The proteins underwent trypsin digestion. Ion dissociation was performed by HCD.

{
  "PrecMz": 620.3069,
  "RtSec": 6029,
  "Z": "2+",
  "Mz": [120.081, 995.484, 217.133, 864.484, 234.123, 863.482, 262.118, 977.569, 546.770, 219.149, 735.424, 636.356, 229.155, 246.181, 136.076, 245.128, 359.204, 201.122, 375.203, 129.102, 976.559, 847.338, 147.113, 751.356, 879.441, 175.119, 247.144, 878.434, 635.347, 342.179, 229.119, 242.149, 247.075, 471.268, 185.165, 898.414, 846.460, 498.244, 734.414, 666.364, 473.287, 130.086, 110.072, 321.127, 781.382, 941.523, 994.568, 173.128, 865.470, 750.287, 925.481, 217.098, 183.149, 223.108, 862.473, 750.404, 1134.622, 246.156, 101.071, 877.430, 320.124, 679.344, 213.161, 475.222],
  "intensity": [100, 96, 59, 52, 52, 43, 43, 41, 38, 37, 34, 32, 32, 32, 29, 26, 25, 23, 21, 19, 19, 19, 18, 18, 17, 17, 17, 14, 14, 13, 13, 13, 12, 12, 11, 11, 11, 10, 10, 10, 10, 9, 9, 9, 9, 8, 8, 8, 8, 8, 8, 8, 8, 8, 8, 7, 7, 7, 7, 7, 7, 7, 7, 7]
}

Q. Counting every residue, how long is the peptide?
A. 10 residues in total.

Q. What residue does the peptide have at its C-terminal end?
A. That is lysine (K).

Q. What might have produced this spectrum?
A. FPPFFNEDVK, firm, 99%

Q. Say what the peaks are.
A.
mz,ion
147.11,y1
246.18,y2
751.36,y6
898.41,y7
995.48,y8
498.24,y8++
546.77,y9++
245.13,b2
342.18,b3
129.10,y1-H2O
130.09,y1-NH3
229.16,y2-NH3
217.13,a2
120.08,immonium F